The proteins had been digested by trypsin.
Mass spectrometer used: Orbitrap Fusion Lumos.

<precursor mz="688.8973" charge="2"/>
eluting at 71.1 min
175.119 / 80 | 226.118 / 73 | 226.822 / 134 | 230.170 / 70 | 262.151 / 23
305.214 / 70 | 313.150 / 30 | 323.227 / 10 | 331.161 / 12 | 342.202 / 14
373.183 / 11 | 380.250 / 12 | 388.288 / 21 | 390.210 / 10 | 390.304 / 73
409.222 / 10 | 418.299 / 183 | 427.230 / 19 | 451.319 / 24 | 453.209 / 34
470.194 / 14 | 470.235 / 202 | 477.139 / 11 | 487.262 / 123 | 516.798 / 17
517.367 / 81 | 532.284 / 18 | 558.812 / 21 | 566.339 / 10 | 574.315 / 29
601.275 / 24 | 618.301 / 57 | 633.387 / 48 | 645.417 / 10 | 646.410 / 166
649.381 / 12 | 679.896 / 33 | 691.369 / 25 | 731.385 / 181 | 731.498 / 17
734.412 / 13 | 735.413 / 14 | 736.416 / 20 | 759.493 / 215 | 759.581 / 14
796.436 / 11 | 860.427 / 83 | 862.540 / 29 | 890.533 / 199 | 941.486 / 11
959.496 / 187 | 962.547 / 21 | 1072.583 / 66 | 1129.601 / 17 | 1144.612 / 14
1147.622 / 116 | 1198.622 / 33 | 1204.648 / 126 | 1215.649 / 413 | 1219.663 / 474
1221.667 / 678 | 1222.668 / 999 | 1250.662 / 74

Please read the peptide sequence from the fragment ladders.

With a charge of 2+, the precursor at m/z 688.8973 amounts to 1375.780 Da as a neutral molecule.

For the y series, read from the C-terminus and start from water plus a proton (19.018):
y1 175.119: +156.101 = R
y2 262.151: +87.032 = S
y3 390.210: +128.059 = Q
y4 487.262: +97.052 = P
y5 618.301: +131.039 = M
y6 731.385: +113.084 = L/I
y7 860.427: +129.042 = E
y8 959.496: +99.069 = V
Intact peptide (MH+) less the final y ion: 417.29 = L/I with the terminal +304.21

Beginning at a proton (1.007), read the b ions from the N-terminus:
b1 418.299: +417.292 = L/I with the terminal +304.21
b2 517.367: +99.068 = V
b3 646.410: +129.043 = E
b4 759.493: +113.083 = L/I
b5 890.533: +131.040 = M

Result: (tmtpro)-LVELMPQSR, 1375.782 Da (calculated). These steps cannot tell L from I.

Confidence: near certain
Peak identities:
ion	m/z
y1	175.119
y2	262.151
tag ion	305.214
internal PQS	313.150
internal VEL	342.202
y3-NH3	373.183
y3	390.210
a1	390.304
b1	418.299
y4-NH3	470.235
y4	487.262
b2	517.367
y5-NH3	601.275
y5	618.301
b3	646.410
parent-H2O^2	679.896
y6	731.385
a4	731.498
b4	759.493
y7	860.427
a5	862.540
b5	890.533
y8-H2O	941.486
y8	959.496